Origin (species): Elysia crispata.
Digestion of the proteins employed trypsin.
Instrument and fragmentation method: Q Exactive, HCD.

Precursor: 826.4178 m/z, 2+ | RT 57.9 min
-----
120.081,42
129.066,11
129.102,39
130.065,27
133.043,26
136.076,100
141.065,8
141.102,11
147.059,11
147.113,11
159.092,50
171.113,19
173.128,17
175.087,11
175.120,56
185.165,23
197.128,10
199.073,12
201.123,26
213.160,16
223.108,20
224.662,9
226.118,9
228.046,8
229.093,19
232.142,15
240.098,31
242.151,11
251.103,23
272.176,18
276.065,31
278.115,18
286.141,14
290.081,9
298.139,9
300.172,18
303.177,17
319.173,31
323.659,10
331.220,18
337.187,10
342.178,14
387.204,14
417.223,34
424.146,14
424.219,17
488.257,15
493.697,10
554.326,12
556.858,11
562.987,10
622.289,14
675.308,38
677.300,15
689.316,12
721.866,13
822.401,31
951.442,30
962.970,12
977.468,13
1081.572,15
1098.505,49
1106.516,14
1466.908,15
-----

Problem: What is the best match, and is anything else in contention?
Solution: LVNNLFESISTDSGR
Estimated confidence: very strong

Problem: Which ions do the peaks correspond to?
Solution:
imm(F) 120.08
y1 175.12
a2 185.17
b2 213.16
y2 232.14
y3 319.17
internal-NNL 342.18
b4-17 424.22
b5 554.33
y6 622.29
y8 822.40
y9 951.44
y10 1098.51

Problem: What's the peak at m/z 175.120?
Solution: The signal at m/z 175.120 corresponds to y1, namely the last residue (R), charge 1+.

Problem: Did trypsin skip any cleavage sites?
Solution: No, none.